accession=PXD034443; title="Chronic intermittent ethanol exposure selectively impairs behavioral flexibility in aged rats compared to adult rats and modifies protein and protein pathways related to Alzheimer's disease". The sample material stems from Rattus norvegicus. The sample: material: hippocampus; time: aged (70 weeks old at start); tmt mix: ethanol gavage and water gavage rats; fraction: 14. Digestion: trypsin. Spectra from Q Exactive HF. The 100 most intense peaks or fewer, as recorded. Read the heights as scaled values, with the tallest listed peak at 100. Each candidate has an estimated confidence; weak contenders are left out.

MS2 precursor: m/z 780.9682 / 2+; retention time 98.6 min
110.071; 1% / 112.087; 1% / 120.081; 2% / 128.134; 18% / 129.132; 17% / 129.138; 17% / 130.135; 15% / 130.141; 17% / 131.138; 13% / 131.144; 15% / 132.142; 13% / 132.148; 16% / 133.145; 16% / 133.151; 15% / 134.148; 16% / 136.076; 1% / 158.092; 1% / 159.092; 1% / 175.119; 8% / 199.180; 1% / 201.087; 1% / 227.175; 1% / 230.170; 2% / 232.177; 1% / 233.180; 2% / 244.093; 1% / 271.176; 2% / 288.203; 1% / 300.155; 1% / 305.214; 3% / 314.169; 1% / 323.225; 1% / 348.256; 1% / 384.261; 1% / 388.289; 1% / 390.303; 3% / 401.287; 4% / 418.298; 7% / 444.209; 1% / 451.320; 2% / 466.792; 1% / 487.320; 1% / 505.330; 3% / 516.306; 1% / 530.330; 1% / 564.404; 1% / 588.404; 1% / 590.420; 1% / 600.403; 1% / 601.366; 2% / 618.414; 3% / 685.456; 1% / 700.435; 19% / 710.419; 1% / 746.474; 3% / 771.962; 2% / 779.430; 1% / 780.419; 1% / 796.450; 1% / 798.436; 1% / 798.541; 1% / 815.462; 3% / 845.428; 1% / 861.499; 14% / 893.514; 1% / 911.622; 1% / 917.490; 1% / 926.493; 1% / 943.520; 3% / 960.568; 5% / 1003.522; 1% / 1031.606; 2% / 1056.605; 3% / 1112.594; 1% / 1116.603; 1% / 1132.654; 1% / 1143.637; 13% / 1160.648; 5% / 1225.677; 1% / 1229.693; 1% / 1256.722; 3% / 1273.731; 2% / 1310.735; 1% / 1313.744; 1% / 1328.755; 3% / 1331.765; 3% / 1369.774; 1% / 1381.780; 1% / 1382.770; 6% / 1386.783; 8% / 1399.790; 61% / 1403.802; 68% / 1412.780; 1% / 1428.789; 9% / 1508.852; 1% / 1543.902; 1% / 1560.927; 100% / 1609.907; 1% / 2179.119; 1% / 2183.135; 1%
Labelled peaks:
175.119	y1
288.203	y2
401.287	y3
530.330	y4
601.366	y5
700.435	y6
815.462	y7
943.520	y8
1056.605	y9
1143.637	y10
418.298	b1
505.330	b2
618.414	b3
746.474	b4
861.499	b5
960.568	b6
1031.606	b7
1160.648	b8
1273.731	b9
158.092	y1-NH3
271.176	y2-NH3
384.261	y3-NH3
798.436	y7-NH3
926.493	y8-NH3
487.320	b2-H2O
600.403	b3-H2O
390.303	a1
590.420	a3
1132.654	a8
771.962	p-H2O++
1560.927	p
300.155	internal VAE
314.169	internal AEL
444.209	internal SLQD
112.087	imm R-NH3
305.214	cleaved tag
128.134	reporter ion
129.132	reporter ion
129.138	reporter ion
130.135	reporter ion
130.141	reporter ion
131.138	reporter ion
131.144	reporter ion
132.142	reporter ion
132.148	reporter ion
133.145	reporter ion
133.151	reporter ion
134.148	reporter ion
Best match: [TMTpro]-LSLQDVAELLR
Match confidence: almost certain
Mods: a TMTpro tag on the N-terminus
Molecular formula: C63[13C]7H122N16[15N]2O21
Calculated mass: 1559.9207 Da
Intensity explained: 67%
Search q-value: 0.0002
Protein match: Sirtuin 3 (Sirt3, A0A8I5XWT5)
Organism: Rattus norvegicus
Measured neutral mass: 1559.922 Da
Order taken from the database: none